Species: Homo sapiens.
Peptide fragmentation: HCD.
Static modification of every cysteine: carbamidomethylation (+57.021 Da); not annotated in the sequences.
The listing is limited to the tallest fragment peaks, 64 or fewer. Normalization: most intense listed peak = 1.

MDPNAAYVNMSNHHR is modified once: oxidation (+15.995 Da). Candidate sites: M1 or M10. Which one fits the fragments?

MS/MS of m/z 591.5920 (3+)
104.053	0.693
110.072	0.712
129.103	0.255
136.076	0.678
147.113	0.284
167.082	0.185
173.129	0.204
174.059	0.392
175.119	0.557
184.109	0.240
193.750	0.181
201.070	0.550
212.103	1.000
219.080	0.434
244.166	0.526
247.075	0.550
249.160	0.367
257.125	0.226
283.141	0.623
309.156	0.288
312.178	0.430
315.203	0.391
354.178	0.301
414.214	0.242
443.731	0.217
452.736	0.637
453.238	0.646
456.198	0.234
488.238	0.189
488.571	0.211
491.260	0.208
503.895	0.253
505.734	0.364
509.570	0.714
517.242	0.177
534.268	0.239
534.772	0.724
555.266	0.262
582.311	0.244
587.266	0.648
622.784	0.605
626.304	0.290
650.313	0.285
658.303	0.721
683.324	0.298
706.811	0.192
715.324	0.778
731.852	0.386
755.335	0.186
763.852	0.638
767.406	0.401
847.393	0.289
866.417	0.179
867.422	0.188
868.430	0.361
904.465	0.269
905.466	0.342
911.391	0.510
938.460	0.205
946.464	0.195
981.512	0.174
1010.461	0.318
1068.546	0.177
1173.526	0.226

ion(s): y9 2+ at 587.266, y11 2+ at 658.303 and y12 2+ at 715.324 | fits: M10 | does not fit: M1. The peptide is MDPNAAYVNM[Oxidation]SNHHR, with the modification on M10.

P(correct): 99%
Peak labels: {"104.05": "imm. M", "110.07": "imm. H", "136.08": "imm. Y", "175.12": "y1", "219.08": "a2", "247.08": "b2", "257.13": "internal NAA", "283.14": "internal PNA", "312.18": "y2", "354.18": "internal PNAA", "456.20": "y7 2+", "505.73": "y8 2+", "509.57": "y13 3+", "517.24": "internal PNAAY", "555.27": "y9-CH4SO 2+", "587.27": "y9 2+", "622.78": "y10 2+", "626.30": "y11-CH4SO 2+", "650.31": "y5", "658.30": "y11 2+", "683.32": "y12-CH4SO 2+", "706.81": "y12-NH3 2+", "715.32": "y12 2+", "731.85": "y13-CH4SO 2+", "755.34": "y13-NH3 2+", "763.85": "y13 2+", "847.39": "y7-CH4SO", "911.39": "y7", "946.46": "y8-CH4SO", "1010.46": "y8", "1173.53": "y9"}